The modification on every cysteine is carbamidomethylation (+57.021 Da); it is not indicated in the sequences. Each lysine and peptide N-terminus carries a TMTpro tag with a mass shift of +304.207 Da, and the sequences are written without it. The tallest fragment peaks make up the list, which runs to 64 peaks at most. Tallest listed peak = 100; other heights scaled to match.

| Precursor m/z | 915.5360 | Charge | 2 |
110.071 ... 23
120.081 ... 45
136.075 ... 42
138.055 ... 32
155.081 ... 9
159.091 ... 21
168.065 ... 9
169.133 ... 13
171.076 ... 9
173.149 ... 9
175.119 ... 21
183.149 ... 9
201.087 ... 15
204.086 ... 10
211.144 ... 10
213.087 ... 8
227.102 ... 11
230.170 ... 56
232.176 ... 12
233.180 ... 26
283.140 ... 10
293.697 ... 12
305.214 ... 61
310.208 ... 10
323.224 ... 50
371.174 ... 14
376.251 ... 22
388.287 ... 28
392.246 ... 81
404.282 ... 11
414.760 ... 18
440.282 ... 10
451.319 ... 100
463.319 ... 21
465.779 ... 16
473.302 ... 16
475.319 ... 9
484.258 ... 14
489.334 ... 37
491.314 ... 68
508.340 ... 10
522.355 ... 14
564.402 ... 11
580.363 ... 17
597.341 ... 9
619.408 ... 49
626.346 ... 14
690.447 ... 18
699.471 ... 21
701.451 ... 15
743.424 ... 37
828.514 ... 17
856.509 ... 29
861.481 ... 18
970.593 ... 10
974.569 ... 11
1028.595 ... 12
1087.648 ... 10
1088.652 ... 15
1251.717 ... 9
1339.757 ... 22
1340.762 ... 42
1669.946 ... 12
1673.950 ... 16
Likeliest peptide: SVPLCILYEK [0.99]
Precursor error: -2.4 ppm
Bond coverage: 8 of 9
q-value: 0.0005
Protein match: Protein-glutamine gamma-glutamyltransferase 2 (TGM2, P21980)
Species: Homo sapiens
Order not fixed by the main ion series: P3-L4
Interpreted peaks: 451.319 (y1) | 580.363 (y2) | 743.424 (y3) | 856.509 (y4) | 1339.757 (y8) | 392.246 (b1) | 491.314 (b2) | 701.451 (b4) | 861.481 (b5) | 974.569 (b6) | 1087.648 (b7) | 473.302 (b2-H2O) | 463.319 (a2) | 371.174 (PLC internal) | 484.258 (PLCI internal) | 597.341 (PLCIL internal) | 136.075 (Y immonium) | 305.214 (cleaved tag)

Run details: Organism(s): Homo sapiens. Protein digestion was performed with trypsin. Acquired on Orbitrap Exploris 480 with HCD.